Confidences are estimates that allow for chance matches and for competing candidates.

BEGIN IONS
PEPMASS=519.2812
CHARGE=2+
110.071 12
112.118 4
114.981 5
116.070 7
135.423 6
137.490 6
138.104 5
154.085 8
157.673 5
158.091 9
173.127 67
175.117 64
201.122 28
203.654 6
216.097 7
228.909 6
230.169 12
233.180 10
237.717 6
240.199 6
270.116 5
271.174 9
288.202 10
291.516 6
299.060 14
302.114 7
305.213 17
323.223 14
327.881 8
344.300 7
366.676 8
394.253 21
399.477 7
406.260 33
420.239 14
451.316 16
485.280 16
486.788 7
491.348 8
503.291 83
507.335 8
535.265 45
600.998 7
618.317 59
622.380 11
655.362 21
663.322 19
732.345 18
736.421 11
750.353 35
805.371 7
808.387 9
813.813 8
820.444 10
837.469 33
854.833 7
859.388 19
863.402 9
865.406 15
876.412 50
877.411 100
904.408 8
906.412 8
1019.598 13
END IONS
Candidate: [TMTpro]-DDGASLR (prob. 95%)
Chemical formula: C36[13C]7H73N11[15N]2O16; Mass error: +0.5 ppm; Matched intensity: 36%; Bonds covered: 5 of 6; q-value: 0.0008; Taxon: Mus musculus
Interpreted peaks:
y1-NH3: 158.091
y1: 175.117
internal GAS: 216.097
y2-NH3: 271.174
y2: 288.202
whole tag: 305.213
b1: 420.239
y5-H2O: 485.280
y5: 503.291
b2: 535.265
y6: 618.317
b4: 663.322
b5-H2O: 732.345
b5: 750.353

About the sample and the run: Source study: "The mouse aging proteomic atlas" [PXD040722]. The sample is from Mus musculus. Recorded for this sample: strain: C57BL/6J; genotype: wild type; mixed in run: ages 6, 15, 24 and 30 months. The digesting enzyme was trypsin. Instrument: Orbitrap Fusion Lumos.